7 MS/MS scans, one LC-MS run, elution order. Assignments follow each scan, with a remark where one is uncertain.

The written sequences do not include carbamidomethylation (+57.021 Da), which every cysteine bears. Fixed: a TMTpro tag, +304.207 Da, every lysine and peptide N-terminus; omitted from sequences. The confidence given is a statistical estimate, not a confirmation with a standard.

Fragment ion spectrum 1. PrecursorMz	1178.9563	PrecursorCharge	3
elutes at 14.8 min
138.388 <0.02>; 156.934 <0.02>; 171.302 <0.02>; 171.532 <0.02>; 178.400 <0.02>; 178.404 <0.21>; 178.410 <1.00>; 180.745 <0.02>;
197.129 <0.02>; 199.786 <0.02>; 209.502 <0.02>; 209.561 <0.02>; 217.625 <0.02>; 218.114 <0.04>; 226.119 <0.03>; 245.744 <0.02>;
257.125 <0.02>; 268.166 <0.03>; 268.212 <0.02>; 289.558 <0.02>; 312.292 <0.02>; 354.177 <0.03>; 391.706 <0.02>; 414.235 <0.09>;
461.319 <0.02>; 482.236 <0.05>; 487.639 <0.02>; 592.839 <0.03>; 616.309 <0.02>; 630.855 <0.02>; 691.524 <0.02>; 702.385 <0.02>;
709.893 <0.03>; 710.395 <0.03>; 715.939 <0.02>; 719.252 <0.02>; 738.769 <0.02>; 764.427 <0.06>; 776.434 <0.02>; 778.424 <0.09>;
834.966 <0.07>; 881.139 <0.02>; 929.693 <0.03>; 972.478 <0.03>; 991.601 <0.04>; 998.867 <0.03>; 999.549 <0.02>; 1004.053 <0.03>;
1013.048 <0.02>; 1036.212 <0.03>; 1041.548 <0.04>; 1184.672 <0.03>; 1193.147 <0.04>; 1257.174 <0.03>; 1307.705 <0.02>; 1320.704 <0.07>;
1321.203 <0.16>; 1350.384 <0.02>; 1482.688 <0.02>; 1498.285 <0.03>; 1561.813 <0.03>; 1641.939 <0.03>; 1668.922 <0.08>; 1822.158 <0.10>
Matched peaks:
m/z 218.114: y2+ +AQ
m/z 414.235: y4+ +PV
m/z 461.319: b1+ +R
m/z 1184.672: b7+
m/z 592.839: b7++
m/z 709.893: b9++ +PH
m/z 778.424: b10++ +H
m/z 1668.922: b11+ +I
m/z 834.966: b11++
m/z 1013.048: b15++
m/z 1320.704: b20++
m/z 1004.053: b15-H2O++
m/z 710.395: b9++ isotope
m/z 1321.203: b20++ isotope
Interpretation: RPLEQQQPHHIPTSAPVYQQPQQQPVAQ, 0.90

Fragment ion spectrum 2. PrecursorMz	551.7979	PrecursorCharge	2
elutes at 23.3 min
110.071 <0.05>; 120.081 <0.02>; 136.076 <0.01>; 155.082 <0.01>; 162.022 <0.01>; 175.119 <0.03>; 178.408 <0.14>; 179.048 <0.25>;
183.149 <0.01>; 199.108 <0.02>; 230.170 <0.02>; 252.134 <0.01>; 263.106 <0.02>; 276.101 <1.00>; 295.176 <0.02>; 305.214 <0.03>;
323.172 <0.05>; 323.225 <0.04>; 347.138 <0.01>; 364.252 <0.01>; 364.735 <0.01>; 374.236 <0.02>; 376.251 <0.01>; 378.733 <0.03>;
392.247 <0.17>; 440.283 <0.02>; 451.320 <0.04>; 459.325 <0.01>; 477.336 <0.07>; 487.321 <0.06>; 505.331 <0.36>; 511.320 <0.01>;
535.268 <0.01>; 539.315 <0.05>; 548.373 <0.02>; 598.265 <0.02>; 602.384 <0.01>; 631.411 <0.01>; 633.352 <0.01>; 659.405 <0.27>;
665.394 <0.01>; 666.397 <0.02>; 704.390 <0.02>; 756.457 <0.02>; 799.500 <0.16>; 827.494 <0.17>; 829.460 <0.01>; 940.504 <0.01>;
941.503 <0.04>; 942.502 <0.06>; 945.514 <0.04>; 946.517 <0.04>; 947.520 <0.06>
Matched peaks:
m/z 179.048: y1+ +C
m/z 276.101: y2+ +P
m/z 347.138: y3+ +A
m/z 598.265: y6+ +PGP
m/z 392.247: b1+ +S
m/z 505.331: b2+ +L
m/z 602.384: b3+ +P
m/z 659.405: b4+ +G
m/z 756.457: b5+ +P
m/z 827.494: b6+ +A
m/z 487.321: b2-H2O+
m/z 364.252: a1+
m/z 477.336: a2+
m/z 631.411: a4+
m/z 799.500: a6+
m/z 155.082: internal PG
m/z 252.134: internal PGP
m/z 323.172: internal PGPA
m/z 305.214: cleaved tag
Interpretation: SLPGPAPC, 0.99

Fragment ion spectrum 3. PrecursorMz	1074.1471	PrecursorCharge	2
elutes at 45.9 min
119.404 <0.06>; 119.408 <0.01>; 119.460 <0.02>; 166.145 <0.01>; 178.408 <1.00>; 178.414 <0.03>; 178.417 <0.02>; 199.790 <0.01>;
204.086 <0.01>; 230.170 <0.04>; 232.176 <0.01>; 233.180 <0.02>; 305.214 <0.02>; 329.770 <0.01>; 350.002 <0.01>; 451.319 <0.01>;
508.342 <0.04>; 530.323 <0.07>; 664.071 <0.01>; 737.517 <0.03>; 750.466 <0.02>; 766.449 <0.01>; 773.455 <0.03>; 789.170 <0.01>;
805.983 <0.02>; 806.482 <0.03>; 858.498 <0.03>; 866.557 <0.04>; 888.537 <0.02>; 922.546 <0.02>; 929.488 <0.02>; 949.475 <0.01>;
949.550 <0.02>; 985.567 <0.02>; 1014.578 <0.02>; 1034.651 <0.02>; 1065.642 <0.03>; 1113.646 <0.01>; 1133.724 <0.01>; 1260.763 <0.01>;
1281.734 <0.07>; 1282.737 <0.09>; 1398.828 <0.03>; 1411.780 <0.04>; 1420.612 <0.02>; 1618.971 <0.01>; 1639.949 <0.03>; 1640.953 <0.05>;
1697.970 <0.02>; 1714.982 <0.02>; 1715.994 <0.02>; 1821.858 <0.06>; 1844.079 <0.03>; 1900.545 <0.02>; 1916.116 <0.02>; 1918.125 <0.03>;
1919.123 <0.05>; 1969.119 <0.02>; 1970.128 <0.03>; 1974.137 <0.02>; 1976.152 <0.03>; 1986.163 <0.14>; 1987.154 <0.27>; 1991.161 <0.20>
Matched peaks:
m/z 451.319: y1+ +K
m/z 508.342: y2+ +G
m/z 750.466: y4+ +LE
m/z 1014.578: y6+ +LE(na)
m/z 1113.646: y7+ +V
m/z 1281.734: y9+ +PA
m/z 737.517: b1+ +K
m/z 866.557: b2+ +E
m/z 1034.651: b4+ +PA
m/z 1133.724: b5+ +V
m/z 1639.949: b9+
m/z 1065.642: prec-NH3++
m/z 305.214: cleaved tag
m/z 1282.737: y9+ isotope
Interpretation: KEPAVLELEGK plus a sodium ion in place of a proton (+21.982 Da), site not determined, 0.40; something unlisted, 0.60

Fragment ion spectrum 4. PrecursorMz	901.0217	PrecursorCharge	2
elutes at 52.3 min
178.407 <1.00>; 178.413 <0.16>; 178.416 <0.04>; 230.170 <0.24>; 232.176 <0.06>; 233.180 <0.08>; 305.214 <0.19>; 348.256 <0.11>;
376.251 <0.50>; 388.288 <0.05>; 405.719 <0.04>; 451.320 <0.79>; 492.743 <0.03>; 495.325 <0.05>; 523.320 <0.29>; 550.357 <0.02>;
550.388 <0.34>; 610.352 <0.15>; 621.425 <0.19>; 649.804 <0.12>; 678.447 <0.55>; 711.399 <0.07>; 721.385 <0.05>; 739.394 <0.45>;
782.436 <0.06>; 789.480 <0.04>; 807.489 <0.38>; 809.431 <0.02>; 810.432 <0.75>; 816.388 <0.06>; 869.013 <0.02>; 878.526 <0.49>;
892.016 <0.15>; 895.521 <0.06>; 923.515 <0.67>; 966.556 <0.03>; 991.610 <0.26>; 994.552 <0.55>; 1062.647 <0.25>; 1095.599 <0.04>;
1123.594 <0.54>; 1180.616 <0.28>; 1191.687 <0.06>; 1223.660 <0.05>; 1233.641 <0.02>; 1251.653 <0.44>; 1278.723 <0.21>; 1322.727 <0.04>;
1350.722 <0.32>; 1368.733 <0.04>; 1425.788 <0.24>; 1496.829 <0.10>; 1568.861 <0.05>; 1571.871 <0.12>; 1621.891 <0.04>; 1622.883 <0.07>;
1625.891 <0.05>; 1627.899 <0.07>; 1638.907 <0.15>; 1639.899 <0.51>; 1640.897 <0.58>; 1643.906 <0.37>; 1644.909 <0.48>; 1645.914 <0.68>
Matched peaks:
m/z 451.320: y1+ +K
m/z 550.388: y2+ +V
m/z 621.425: y3+ +A
m/z 678.447: y4+ +G
m/z 807.489: y5+ +E
m/z 878.526: y6+ +A
m/z 991.610: y7+ +L
m/z 1062.647: y8+ +A
m/z 1191.687: y9+ +E
m/z 1278.723: y10+ +S
m/z 1425.788: y11+ +F
m/z 376.251: b1+ +A
m/z 523.320: b2+ +F
m/z 610.352: b3+ +S
m/z 739.394: b4+ +E
m/z 810.432: b5+ +A
m/z 923.515: b6+ +L
m/z 994.552: b7+ +A
m/z 1123.594: b8+ +E
m/z 1180.616: b9+ +G
m/z 1251.653: b10+ +A
m/z 1350.722: b11+ +V
m/z 789.480: y5-H2O+
m/z 721.385: b4-H2O+
m/z 1233.641: b10-H2O+
m/z 348.256: a1+
m/z 495.325: a2+
m/z 711.399: a4+
m/z 782.436: a5+
m/z 895.521: a6+
m/z 966.556: a7+
m/z 1095.599: a8+
m/z 1223.660: a10+
m/z 1322.727: a11+
m/z 892.016: prec-H2O++
m/z 305.214: cleaved tag
Interpretation: AFSEALAEGAVK, 0.99

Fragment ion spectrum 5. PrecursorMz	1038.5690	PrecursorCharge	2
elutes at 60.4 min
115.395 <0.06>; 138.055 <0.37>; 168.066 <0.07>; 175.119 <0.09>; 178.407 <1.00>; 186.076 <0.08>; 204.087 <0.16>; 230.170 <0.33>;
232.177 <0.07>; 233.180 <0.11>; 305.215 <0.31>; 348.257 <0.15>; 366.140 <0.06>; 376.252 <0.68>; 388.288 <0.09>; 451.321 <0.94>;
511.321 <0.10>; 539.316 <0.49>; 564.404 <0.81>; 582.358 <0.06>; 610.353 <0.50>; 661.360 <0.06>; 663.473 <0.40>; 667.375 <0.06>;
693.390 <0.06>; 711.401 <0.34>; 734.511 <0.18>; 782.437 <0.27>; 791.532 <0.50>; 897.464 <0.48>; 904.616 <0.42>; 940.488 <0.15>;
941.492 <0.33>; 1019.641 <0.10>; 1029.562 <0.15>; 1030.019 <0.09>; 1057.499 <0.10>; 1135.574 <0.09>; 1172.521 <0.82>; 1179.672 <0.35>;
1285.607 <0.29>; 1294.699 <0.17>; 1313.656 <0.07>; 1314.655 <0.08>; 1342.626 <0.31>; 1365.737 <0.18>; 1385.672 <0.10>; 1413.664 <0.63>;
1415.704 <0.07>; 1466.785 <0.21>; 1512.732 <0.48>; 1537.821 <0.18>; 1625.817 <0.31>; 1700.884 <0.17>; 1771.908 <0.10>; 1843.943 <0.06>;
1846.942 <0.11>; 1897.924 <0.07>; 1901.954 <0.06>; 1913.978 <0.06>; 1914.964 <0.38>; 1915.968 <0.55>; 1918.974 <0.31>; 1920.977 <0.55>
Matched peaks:
m/z 451.321: y1+ +K
m/z 564.404: y2+ +L
m/z 663.473: y3+ +V
m/z 734.511: y4+ +A
m/z 791.532: y5+ +G
m/z 904.616: y6+ +L
m/z 1019.641: y7+ +D
m/z 1179.672: y8+ +C
m/z 1294.699: y9+ +D
m/z 1365.737: y10+ +A
m/z 1466.785: y11+ +T
m/z 1537.821: y12+ +A
m/z 1700.884: y13+ +Y
m/z 376.252: b1+ +A
m/z 539.316: b2+ +Y
m/z 610.353: b3+ +A
m/z 711.401: b4+ +T
m/z 782.437: b5+ +A
m/z 897.464: b6+ +D
m/z 1057.499: b7+ +C
m/z 1172.521: b8+ +D
m/z 1285.607: b9+ +L
m/z 1342.626: b10+ +G
m/z 1413.664: b11+ +A
m/z 1512.732: b12+ +V
m/z 1625.817: b13+ +L
m/z 693.390: b4-H2O+
m/z 348.257: a1+
m/z 511.321: a2+
m/z 582.358: a3+
m/z 1385.672: a11+
m/z 1029.562: prec-H2O++
m/z 305.215: cleaved tag
Interpretation: AYATADCDLGAVLK, 0.99

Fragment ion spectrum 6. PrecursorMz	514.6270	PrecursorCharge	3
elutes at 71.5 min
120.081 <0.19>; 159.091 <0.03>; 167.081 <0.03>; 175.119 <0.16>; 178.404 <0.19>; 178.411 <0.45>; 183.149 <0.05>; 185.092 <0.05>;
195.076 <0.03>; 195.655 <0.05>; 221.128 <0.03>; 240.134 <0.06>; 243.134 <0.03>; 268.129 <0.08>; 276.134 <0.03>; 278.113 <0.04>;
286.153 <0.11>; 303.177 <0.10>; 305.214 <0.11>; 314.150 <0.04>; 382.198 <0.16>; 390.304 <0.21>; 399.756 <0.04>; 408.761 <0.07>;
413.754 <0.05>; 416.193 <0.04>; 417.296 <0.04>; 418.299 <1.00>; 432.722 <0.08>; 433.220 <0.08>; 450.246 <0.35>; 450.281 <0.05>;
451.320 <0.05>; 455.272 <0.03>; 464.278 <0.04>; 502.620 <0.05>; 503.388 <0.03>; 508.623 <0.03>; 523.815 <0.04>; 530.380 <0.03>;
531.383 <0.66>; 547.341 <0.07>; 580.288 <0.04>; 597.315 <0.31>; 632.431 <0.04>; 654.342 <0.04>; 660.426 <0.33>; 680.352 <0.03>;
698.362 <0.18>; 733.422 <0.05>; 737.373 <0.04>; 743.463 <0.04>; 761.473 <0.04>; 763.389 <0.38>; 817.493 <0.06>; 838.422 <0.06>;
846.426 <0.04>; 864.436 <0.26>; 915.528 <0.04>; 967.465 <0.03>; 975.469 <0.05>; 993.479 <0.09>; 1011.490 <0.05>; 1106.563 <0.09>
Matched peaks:
m/z 175.119: y1+ +R
m/z 303.177: y2+ +Q
m/z 450.246: y3+ +F
m/z 597.315: y4+ +F
m/z 698.362: y5+ +T
m/z 1011.490: y8+ +ETT(-h2o)
m/z 418.299: b1+ +I
m/z 531.383: b2+ +L
m/z 660.426: b3+ +E
m/z 761.473: b4+ +T
m/z 286.153: y2-NH3+
m/z 433.220: y3-NH3+
m/z 580.288: y4-NH3+
m/z 680.352: y5-H2O+
m/z 763.389: y6-H2O+
m/z 382.198: y6-H2O++
m/z 864.436: y7-H2O+
m/z 432.722: y7-H2O++
m/z 993.479: y8-H2O+
m/z 1106.563: y9-H2O+
m/z 743.463: b4-H2O+
m/z 390.304: a1+
m/z 503.388: a2+
m/z 632.431: a3+
m/z 508.623: prec-H2O+++
m/z 167.081: internal TT(-h2o)-H2O
m/z 185.092: internal TT(-h2o)
m/z 243.134: internal LE
m/z 276.134: internal FQ
m/z 120.081: imm. F
m/z 305.214: cleaved tag
Interpretation: ILETT(-h2o)TFFQR, 0.80; ILET(-h2o)TTFFQR, 0.05; something unlisted, 0.15
The fragments leave the site open.

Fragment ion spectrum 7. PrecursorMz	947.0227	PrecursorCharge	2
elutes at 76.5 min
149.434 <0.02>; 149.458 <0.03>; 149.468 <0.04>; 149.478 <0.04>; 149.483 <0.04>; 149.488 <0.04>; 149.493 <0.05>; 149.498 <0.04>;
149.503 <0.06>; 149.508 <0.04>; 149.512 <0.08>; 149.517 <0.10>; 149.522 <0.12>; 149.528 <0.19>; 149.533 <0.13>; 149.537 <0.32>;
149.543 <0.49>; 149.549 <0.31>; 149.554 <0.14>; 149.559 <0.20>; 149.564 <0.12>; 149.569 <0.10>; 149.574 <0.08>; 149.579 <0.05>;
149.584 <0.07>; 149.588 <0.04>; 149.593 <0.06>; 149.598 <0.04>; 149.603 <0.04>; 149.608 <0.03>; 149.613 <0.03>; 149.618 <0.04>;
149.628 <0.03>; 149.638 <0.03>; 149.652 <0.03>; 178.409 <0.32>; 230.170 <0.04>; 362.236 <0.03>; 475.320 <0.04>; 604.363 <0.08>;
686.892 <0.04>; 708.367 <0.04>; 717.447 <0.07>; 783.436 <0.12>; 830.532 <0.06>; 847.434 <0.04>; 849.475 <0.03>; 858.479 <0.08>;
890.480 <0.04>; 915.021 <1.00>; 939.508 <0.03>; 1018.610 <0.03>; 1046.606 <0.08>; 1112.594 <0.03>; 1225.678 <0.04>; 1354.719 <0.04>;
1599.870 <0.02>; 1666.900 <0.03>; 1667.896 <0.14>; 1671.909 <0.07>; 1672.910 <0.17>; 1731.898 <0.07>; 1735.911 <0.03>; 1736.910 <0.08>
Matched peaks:
m/z 847.434: y7+
m/z 362.236: b1+ +G
m/z 475.320: b2+ +I
m/z 604.363: b3+ +E
m/z 717.447: b4+ +I
m/z 830.532: b5+ +L
m/z 1046.606: b7+ +TD
m/z 783.436: y7-CH4SO+
m/z 1112.594: y10-CH4SO+
m/z 1225.678: y11-CH4SO+
m/z 1354.719: y12-CH4SO+
m/z 1018.610: a7+
m/z 915.021: prec-CH4SO++
Interpretation: GIEILTDM(ox)SRPVEL, 0.55; something unlisted, 0.45

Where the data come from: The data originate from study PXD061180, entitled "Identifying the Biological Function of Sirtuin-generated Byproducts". Source organism: Homo sapiens. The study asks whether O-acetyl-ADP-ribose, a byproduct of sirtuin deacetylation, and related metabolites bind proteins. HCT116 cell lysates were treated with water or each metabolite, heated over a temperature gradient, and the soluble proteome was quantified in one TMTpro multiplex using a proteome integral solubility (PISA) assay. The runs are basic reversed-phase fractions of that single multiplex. Recorded for this sample: strain: HCT116; material: cell lysate; extract: soluble fraction after 48-58 °C heat gradient; multiplexed treatments: water control, O-acetyl-ADP-ribose, ADP-ribose, nicotinamide, NAD, AMP (1 mM each). The enzyme used for digestion was trypsin. The measurements used Orbitrap Fusion Lumos as the mass spectrometer and HCD for fragmentation.